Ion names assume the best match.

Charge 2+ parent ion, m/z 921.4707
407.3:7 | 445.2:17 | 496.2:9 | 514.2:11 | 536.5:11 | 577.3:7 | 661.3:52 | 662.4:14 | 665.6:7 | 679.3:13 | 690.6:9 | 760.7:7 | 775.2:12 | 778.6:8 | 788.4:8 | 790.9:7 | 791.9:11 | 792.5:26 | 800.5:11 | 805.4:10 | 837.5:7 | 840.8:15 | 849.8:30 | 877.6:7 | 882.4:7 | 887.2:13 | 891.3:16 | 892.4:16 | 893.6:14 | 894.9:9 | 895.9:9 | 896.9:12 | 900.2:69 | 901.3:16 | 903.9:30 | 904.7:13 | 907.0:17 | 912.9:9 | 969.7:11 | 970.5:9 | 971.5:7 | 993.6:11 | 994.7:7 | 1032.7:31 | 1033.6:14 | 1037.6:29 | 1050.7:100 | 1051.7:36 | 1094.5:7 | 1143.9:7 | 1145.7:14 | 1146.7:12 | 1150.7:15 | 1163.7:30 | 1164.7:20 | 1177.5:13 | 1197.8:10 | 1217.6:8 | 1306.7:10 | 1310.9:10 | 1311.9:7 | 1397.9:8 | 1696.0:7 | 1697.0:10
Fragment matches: y3 +FLK = 407.3, y4 +E = 536.5, y5 +E = 665.6, y6 +L = 778.6, y7 +N = 892.4, y8 +T = 993.6, y9 +G = 1050.7, y10 +I = 1163.7, y11 +F = 1310.9, y12 +S = 1397.9, y15++ +VNS = 849.8, b4 = 445.2, b6 +SF = 679.3, b7 +I = 792.5, b11 = 1177.5, b12 +E = 1306.7, b15 +EFL = 1696.0, y6-H2O = 760.7, y10-H2O = 1145.7, y12-H2O++ = 690.6, y14-H2O++ = 790.9, b5-H2O = 514.2, b6-H2O = 661.3, b7-NH3 = 775.2, y8 isotope = 994.7, y9 isotope = 1051.7, y10-H2O isotope = 1146.7, y10 isotope = 1164.7, y11 isotope = 1311.9
Peptide candidates: {"(+43.01)-TVNSSFIGTNLEEFLK": "85%", "none of these": "15%"}
Formula: C82H128N20O28 | Bonds covered: 12 of 15 | Protein match: Uncharacterized isochorismatase family protein YrdC (yrdC, O07081) | Residues: 86-101 | Taxon: Bacillus subtilis | Precursor neutral mass: 1840.927 Da | Order not shown by the fragments: V2-S4, F14-L15

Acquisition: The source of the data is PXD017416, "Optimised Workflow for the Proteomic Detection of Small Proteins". The biological source of the sample is Bacillus subtilis subsp. subtilis str. 168. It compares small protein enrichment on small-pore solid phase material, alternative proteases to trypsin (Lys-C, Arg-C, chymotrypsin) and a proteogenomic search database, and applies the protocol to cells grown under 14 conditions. Cells sonicated; optional small-protein enrichment on 8.5 nm pore styrene-divinylbenzene resin; TCEP/iodoacetamide; digestion with trypsin, Lys-C or Arg-C (RapiGest in main experiment); C18 tips; nanoLC C18 20 cm; top20 CID on Orbitrap Elite or top10 HCD on Q Exactive. Sample conditions: strain: 168 trp+; material: cells; extract: Lys-C digest; method: LTQ Orbitrap Elite, CID. The proteins had been digested by trypsin. Note that fragmentation was by CID. Expect fragment mass errors of up to 0.5 m/z.